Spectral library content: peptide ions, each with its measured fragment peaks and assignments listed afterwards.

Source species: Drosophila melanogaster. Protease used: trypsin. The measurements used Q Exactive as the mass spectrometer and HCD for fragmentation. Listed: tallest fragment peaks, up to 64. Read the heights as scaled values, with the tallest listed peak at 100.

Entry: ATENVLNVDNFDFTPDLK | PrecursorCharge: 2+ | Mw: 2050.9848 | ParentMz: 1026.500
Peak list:
102.055;15 (imm. E)
110.071;12
120.081;25 (imm. F)
129.102;23 (y1-H2O)
130.086;11 (y1-NH3)
136.075;71
147.113;27 (y1)
155.081;17 (b2-H2O)
159.091;32
169.133;10
173.092;20 (b2)
173.128;10
175.119;13
185.092;15 (PD-CO internal)
186.123;15 (NV-CO internal)
197.128;16
201.123;15 (DL-CO internal)
212.103;11
213.087;19 (PD internal)
214.118;16 (NV internal)
217.081;10
228.134;17 (LN internal)
229.117;14 (DL internal)
231.096;9 (TE internal)
244.092;26 (EN internal)
245.075;10
260.196;37 (y2)
268.139;15
278.113;10
284.123;14 (b3-H2O)
285.167;10
315.167;10
325.150;9 (ENV-H2O internal)
326.171;12 (PDL internal)
343.160;12 (ENV internal)
345.140;14 (TEN internal)
349.150;12
415.256;10
416.174;24 (b4)
444.206;11 (TENV internal)
454.264;11 (y4-H2O)
470.223;19
472.276;100 (y4)
487.250;18 (a5)
497.232;10 (b5-H2O)
498.227;15 (b5-NH3)
515.244;33 (b5)
573.325;28 (y5)
583.303;14
666.319;9
720.392;18 (y6)
835.427;13 (y7)
849.425;13
866.450;17
1096.534;12 (y9)
1211.560;27 (y10)
1310.627;15 (y11)
1330.741;19
1331.764;9
1386.677;29
1424.660;17 (y12)
1438.736;9
1502.742;9
1537.758;24 (y13)
$$$$
How sure: 99%

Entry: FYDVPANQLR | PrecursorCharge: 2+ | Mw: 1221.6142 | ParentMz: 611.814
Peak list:
101.071;4 (imm. Q)
102.055;3
110.071;16
115.087;3
120.081;73 (imm. F)
129.102;14
130.086;3
131.118;7
136.075;45 (imm. Y)
141.102;3 (PA-CO internal)
143.081;3
143.117;4
145.097;2
147.112;6
158.092;3 (y1-NH3)
169.097;3 (PA internal)
171.112;3
173.128;3
175.119;18 (y1)
187.107;6
187.143;4
201.123;4
215.139;5
217.082;2
242.149;4 (QL internal)
243.108;3 (NQ internal)
245.112;3
251.102;19 (YD-CO internal)
279.097;11 (YD internal)
283.143;51 (a2)
288.202;7 (y2)
294.118;7
300.161;3
311.138;17 (b2)
349.700;7 (y6++)
355.068;2
401.285;3
407.203;3
411.197;5 (PANQ internal)
426.164;49 (b3)
497.237;4
500.354;3
524.285;3 (PANQL internal)
530.304;3 (y4)
556.311;2
601.341;6 (y5)
628.413;3
649.335;3
681.368;6 (y6-NH3)
692.378;2
698.392;100 (y6)
729.463;7
776.385;5
793.410;3
797.461;18 (y7)
858.506;3
864.453;3
912.486;28 (y8)
945.534;12
965.472;3
979.481;8
995.516;4
1010.509;2
1075.557;4 (y9)
$$$$
How sure: 99%

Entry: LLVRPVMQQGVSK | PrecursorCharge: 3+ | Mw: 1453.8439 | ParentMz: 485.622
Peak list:
101.071;21 (imm. Q)
102.055;12
104.053;18 (imm. M)
110.071;31
120.081;42
128.107;9
129.102;100 (y1-H2O)
130.086;27 (y1-NH3)
131.118;10
136.076;34
141.066;9
147.113;41 (y1)
155.117;8
157.133;9
159.076;8
171.112;10
173.128;22
175.119;27
183.112;9
185.164;13
187.144;11
197.128;10
198.124;8
199.180;70 (a2)
201.123;28
211.143;9
213.159;13
216.134;38 (y2-H2O)
227.175;27 (b2)
234.144;54 (y2)
239.150;21
242.149;14
256.177;13
260.160;10
262.140;12
284.161;10
310.100;16
345.225;14
349.170;16
390.236;16 (y4)
430.267;8
448.739;9
501.267;11 (y5-NH3)
551.239;8
557.304;29
577.283;9
579.236;17
606.334;9 (y11-NH3++)
614.844;41 (y11++)
650.312;8
650.471;9 (a6)
663.372;9
671.390;26 (y12++)
676.348;11
678.462;14 (b6)
711.397;10
729.424;24
771.444;13
777.383;9 (y7)
809.507;9 (b7)
896.476;14
967.550;11
973.508;10 (y9)
995.549;8
$$$$
How sure: 99%

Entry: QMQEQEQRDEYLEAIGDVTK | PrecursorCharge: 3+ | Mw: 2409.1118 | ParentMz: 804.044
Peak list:
101.071;75 (a1)
102.055;17 (imm. E)
104.053;17 (imm. M)
110.072;18
120.081;19
129.102;65 (y1-H2O)
130.086;40 (y1-NH3)
136.076;100 (imm. Y)
147.113;64 (y1)
159.113;33
167.081;74
184.108;55
185.164;13
187.107;17
199.180;21
201.123;17 (VT internal)
214.101;28
215.084;17
215.139;13 (LE-CO internal)
217.081;15
227.175;19
230.150;19 (y2-H2O)
232.111;30 (a2)
240.098;13 (QE-H2O internal)
241.081;19
242.096;32 (b2-H2O)
243.079;22 (b2-NH3)
243.132;16 (LE internal)
248.160;82 (y2)
258.107;29 (QE internal)
260.106;30 (b2)
286.138;19 (IGD internal)
337.149;24
341.218;13
347.228;46 (y3)
348.122;21
355.161;60
371.137;56 (b3-NH3)
373.174;13 (GDVT internal)
383.155;28
500.179;17 (b4-NH3)
519.277;69 (y5)
529.235;13 (EQRD internal)
632.362;37 (y6)
642.766;17 (b10-H2O++)
703.397;56 (y7)
724.294;17 (b11-H2O++)
798.041;49 (parent-H2O+++)
814.429;14 (y8-H2O)
832.441;50 (y8)
845.360;28 (b13-H2O++)
880.878;27 (b14-H2O++)
883.432;14 (y15++)
945.528;24 (y9)
947.459;14 (y16++)
1011.983;19 (y17++)
1023.448;29 (b17-H2O++)
1033.519;14
1067.496;21 (y18-NH3++)
1076.013;30 (y18++)
1112.436;15
1152.561;13
1285.507;32 (b10-NH3)
1448.579;21 (b11-NH3)
$$$$
How sure: 99%

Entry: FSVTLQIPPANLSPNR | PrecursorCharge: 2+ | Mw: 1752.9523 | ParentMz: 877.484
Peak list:
101.071;8 (imm. Q)
110.071;4
120.081;11 (imm. F)
129.102;8
130.086;4
136.076;11
147.112;5
155.081;4
171.112;3
175.119;6 (y1)
183.149;3 (IP-CO internal)
185.092;3 (SP internal)
186.087;3 (AN internal)
187.144;5 (TL-CO internal)
197.128;3 (TL-H2O internal)
201.123;8 (VT internal)
207.112;3 (a2)
211.144;3 (IP internal)
215.138;7 (TL internal)
217.098;3 (b2-H2O)
224.103;3
229.117;4
235.108;7 (b2)
242.113;3
242.149;9 (LQ internal)
270.144;8 (SVT-H2O internal)
288.154;3 (SVT internal)
295.140;3
316.165;6 (b3-H2O)
325.186;3 (TLQ-H2O internal)
343.197;9 (TLQ internal)
365.218;4
381.215;3
383.229;6
386.213;5 (y3)
413.219;3
417.212;9 (b4-H2O)
435.225;5 (b4)
473.245;4 (y4)
483.261;8 (y9++)
511.287;3
512.294;4
516.282;3
530.298;5 (b5-H2O)
544.274;6
580.307;3 (PPANLS internal)
641.336;3
658.358;4 (b6-H2O)
676.361;3 (b6)
724.358;3
754.411;3
825.453;4
868.463;5 (y8)
947.511;3 (y9-H2O)
948.494;8 (y9-NH3)
965.514;100 (y9)
1064.498;3
1078.600;14 (y10)
1177.585;3
1189.633;3 (y11-NH3)
1206.662;11 (y11)
1276.655;3
1319.747;3 (y12)
1320.748;3 (y12 iso1)
$$$$
How sure: 99%

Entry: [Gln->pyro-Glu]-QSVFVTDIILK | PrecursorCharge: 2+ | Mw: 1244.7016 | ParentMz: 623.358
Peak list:
101.071;5 (imm. Q)
102.055;4
103.055;3
110.072;8
120.081;100 (imm. F)
129.102;14 (y1-H2O)
130.086;7 (y1-NH3)
132.102;9
133.086;5
136.076;13
147.113;12 (y1)
159.091;4
159.112;20
173.128;8
175.119;4
183.149;12
187.108;9
187.144;29
199.180;4
201.123;10
204.134;3
211.143;11
215.102;5
215.138;6
217.081;8
219.130;10
219.152;11
227.175;3
229.118;3
239.094;4
247.144;3
252.133;3
260.196;12 (y2)
270.144;3 (a3)
280.129;5 (b3-H2O)
280.165;4
298.139;7 (b3)
298.176;6
316.149;3 (VTD internal)
328.185;4
330.165;13 (TDI internal)
342.202;3 (DII internal)
373.281;6 (y3)
411.260;3
415.249;2
417.215;6 (a4)
429.225;3
429.270;6
443.250;7 (TDII internal)
445.208;8 (b4)
475.220;4
486.290;4
486.363;6 (y4)
532.223;3
543.349;9
601.386;3 (y5)
654.377;3
656.425;3
702.439;29 (y6)
704.323;3
801.510;11 (y7)
817.411;3
948.563;5
1031.626;5
$$$$
How sure: 99%